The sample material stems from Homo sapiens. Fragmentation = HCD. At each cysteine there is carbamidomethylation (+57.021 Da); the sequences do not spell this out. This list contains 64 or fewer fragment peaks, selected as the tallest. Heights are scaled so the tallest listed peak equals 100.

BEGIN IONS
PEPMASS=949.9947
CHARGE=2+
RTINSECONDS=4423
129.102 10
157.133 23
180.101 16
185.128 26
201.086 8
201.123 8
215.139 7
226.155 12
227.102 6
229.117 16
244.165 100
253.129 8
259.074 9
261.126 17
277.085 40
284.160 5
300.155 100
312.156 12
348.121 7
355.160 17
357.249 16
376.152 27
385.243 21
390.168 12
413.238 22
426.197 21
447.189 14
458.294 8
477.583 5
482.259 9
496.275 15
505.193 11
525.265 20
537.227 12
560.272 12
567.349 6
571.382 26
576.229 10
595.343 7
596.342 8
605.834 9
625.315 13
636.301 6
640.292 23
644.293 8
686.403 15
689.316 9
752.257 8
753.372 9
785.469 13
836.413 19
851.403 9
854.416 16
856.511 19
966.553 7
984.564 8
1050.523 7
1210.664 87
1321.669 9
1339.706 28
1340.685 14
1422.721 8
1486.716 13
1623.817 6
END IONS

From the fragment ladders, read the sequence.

Precursor record: m/z 949.9947 | charge 2+ | neutral mass 1897.975 Da.

In the y series, reading runs from the C-terminus and begins at water plus a proton (19.018):
y2 244.165: +225.147 = a gap that fits K + P (order open)
y3 357.249: +113.084 = L/I
y4 458.294: +101.045 = T
y5 571.382: +113.088 = L/I
y6 686.403: +115.021 = D
y7 785.469: +99.066 = V
y8 856.511: +71.042 = A
y9 984.564: +128.053 = Q
y11 1210.664: +226.100 = a gap that fits E + P (order open)
y12 1339.706: +129.042 = E
Remainder from the last y ion to MH+: 559.28 = residues not identified by this step

b series | from N-terminus | start H+ (1.007):
b2 185.128: +184.121 = a gap that fits A + L/I (order open)
b3 300.155: +115.027 = D
b4 413.238: +113.083 = L/I
b5 560.272: +147.034 = M(+15.99)
b6 689.316: +129.044 = E

Result: <gap 184.121>DLM(+15.99)E<gap 226.100>QAVDLTL<gap 225.147>, incomplete where a mass is shown. L = Leu or Ile.

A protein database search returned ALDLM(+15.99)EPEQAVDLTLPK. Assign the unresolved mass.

AL accounts for the 184.121 gap (calc. 184.121).
PE accounts for the 226.100 gap (calc. 226.095).
PK accounts for the 225.147 gap (calc. 225.148).
Its calculated mass is 1897.971 Da, and the precursor gives 1897.975.

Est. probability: 0.99
Labelled peaks: 244.165 is y2; 357.249 is y3; 458.294 is y4; 571.382 is y5; 686.403 is y6; 785.469 is y7; 856.511 is y8; 984.564 is y9; 1210.664 is y11; 605.834 is y11^2; 1339.706 is y12; 185.128 is b2; 300.155 is b3; 413.238 is b4; 560.272 is b5; 689.316 is b6; 129.102 is y1-18; 226.155 is y2-18; 966.553 is y9-18; 496.275 is b5-64; 625.315 is b6-64; 157.133 is a2; 385.243 is a4; 201.123 is internal LD-28; 215.139 is internal LT; 227.102 is internal EP; 229.117 is internal LD; 259.074 is internal M(+15.99)E-18; 261.126 is internal LM(+15.99); 277.085 is internal M(+15.99)E; 355.160 is internal PEQ; 376.152 is internal DLM(+15.99); 390.168 is internal LM(+15.99)E; 426.197 is internal PEQA; 505.193 is internal DLM(+15.99)E; 525.265 is internal PEQAV; 640.292 is internal PEQAVD